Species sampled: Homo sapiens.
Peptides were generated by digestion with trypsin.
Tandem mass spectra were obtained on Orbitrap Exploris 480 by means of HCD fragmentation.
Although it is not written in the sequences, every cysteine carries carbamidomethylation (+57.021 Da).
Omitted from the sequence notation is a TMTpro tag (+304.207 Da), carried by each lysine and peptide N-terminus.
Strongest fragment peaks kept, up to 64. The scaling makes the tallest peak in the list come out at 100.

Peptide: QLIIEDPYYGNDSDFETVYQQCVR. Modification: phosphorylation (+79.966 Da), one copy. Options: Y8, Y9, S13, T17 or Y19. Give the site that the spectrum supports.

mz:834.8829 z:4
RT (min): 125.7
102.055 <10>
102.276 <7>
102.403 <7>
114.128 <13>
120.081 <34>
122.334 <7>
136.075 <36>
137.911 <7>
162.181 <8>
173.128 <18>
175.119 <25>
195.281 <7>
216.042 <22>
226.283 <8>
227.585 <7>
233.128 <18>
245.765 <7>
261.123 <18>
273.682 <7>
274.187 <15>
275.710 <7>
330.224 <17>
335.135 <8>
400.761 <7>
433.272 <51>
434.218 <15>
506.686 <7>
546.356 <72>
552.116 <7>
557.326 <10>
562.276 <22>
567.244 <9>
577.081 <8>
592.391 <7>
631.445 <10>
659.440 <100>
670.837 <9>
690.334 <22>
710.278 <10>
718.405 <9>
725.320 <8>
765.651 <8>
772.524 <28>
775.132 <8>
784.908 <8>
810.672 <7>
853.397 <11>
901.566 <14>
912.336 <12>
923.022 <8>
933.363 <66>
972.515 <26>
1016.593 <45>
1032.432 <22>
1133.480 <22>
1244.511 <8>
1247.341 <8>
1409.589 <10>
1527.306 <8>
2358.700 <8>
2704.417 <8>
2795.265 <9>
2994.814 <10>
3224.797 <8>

Y19 carries the modification: QLIIEDPYYGNDSDFETVY[Phospho]QQCVR. y6 at 933.363 and y7 at 1032.432 will fit Y19 but will not fit T17. A fit to y6 at 933.363, y7 at 1032.432 and y8 at 1133.480 is obtained with Y19 and not with S13. On the basis of y6 at 933.363, y7 at 1032.432 and y8 at 1133.480, the site that fits is Y19, not Y9.

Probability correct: 99%
Fragment annotation: 175.119 is y1; 274.187 is y2; 434.218 is y3; 562.276 is y4; 690.334 is y5; 933.363 is y6; 1032.432 is y7; 1133.480 is y8; 567.244 is y8++; 1409.589 is y10; 433.272 is b1; 546.356 is b2; 659.440 is b3; 772.524 is b4; 901.566 is b5; 1016.593 is b6; 1244.511 is y9-H2O; 631.445 is a3; 233.128 is int PY-CO; 261.123 is int PY; 335.135 is int YGN; 710.278 is int PYYGND; 102.055 is imm(E); 120.081 is imm(F); 136.075 is imm(Y); 216.042 is imm(Y(ph))